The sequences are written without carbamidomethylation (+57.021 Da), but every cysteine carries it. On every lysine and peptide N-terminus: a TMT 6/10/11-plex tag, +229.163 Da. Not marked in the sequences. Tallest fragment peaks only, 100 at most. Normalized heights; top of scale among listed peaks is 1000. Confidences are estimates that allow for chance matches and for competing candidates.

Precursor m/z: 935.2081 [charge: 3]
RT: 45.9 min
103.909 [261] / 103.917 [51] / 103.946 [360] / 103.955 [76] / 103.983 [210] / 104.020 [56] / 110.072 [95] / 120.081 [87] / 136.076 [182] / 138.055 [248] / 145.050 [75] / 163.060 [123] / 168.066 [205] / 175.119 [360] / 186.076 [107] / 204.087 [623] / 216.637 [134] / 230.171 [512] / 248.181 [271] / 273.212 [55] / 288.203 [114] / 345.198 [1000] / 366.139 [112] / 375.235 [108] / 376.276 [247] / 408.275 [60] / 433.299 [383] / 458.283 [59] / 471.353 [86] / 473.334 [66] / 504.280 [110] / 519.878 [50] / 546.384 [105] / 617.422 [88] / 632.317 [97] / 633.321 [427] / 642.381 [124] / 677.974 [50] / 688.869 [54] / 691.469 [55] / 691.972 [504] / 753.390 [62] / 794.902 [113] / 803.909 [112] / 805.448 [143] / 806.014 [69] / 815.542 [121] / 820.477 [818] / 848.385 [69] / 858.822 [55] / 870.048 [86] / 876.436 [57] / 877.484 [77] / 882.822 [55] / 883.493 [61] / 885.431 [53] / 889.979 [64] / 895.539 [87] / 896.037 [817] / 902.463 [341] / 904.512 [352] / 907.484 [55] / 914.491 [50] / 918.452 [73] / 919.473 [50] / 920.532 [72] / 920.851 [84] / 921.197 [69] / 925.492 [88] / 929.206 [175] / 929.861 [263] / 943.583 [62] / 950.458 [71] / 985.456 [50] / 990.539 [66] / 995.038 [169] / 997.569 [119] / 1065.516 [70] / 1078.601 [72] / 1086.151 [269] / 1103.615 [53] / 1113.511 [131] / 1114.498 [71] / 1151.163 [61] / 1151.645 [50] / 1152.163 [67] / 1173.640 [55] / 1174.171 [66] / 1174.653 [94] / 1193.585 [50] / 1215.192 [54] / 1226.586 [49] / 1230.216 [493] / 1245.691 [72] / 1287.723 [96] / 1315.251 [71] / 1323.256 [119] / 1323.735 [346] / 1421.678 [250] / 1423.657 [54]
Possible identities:
* N[Deamidated]LKPIKPMQFLGDEETVR, firm
Modifications: deamidation on N1
Chemical formula: C118[13C]12H214N27[15N]3O35S
Monoisotopic mass: 2802.5922 Da
Precursor error: +3.7 ppm
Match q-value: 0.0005
Species: Rattus norvegicus
Order not fixed by the main ion series: P4-I5, P7-M8, L11-D13, T16-V17
Peak assignments: b1 at 345.198 | y17(3+) at 820.477 | intact tag at 230.171 | b6(2+) at 691.972 | y17(2+) at 1230.216 | y5 at 633.321 | y1 at 175.119 | b13(2+) at 1086.151 | y12 at 1421.678 | prec-18(3+) at 929.206 | y15(2+) at 995.038 | b3 at 815.542 | y4 at 504.280 | y3 at 375.235 | Imm-F at 120.081 | b9(2+) at 870.048 | y8 at 918.452 | b17(2+) at 1315.251 | y9 at 1065.516 | b8(2+) at 806.014 | y13(2+) at 889.979 | b10(2+) at 943.583 | b3(2+) at 408.275 | b2 at 458.283 | b15(2+) at 1215.192 | y10 at 1193.585

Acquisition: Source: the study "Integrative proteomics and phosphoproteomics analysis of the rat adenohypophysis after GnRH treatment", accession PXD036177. Organism: Rattus norvegicus. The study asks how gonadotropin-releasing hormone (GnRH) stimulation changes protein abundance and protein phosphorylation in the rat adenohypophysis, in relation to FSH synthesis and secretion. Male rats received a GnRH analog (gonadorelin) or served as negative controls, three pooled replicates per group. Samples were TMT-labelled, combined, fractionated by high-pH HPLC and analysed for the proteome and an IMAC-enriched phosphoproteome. For digestion, trypsin was used. Fragment spectra were generated by HCD and measured on Q Exactive HF.